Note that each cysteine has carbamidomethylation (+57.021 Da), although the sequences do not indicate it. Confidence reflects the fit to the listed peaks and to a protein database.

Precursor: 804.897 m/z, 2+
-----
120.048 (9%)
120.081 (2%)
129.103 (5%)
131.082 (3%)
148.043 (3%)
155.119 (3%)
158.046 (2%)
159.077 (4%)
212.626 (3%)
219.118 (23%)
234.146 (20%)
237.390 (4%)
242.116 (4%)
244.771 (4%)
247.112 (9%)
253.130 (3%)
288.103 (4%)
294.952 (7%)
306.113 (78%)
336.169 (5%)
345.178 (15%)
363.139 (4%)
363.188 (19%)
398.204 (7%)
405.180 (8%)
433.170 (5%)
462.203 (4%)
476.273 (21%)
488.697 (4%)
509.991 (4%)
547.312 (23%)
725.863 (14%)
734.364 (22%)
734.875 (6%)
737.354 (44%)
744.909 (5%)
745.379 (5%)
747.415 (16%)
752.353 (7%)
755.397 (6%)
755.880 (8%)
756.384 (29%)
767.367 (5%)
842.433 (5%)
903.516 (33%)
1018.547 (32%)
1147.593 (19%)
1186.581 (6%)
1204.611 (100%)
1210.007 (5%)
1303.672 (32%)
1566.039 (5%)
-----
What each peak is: y2 +SK = 234.146; y3 +E = 363.188; y4 +L = 476.273; y5 +A = 547.312; y9 = 903.516; y10 +D = 1018.547; y11 +E = 1147.593; y12 +G = 1204.611; y13 +V = 1303.672; y14(2+) +M(ox) = 725.863; b2 +SA = 159.077; b3 +M(ox) = 306.113; b4 +V = 405.180; b5 +G = 462.203; y1-18 = 129.103; y3-18 = 345.178; b3-64 = 242.116; b3-18 = 288.103; b5-64 = 398.204; a2 = 131.082; internal M(ox)V-28 = 219.118; internal M(ox)V = 247.112
Proposed peptide: SAM(ox)VGEDVGSLALESK
How sure: near certain
Modifications: oxidation on M3
Formula: C66H113N17O27S
Matched intensity: 67%
Observed mass: 1607.779 Da

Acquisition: The sample was sourced from Homo sapiens. The method of fragmentation was HCD.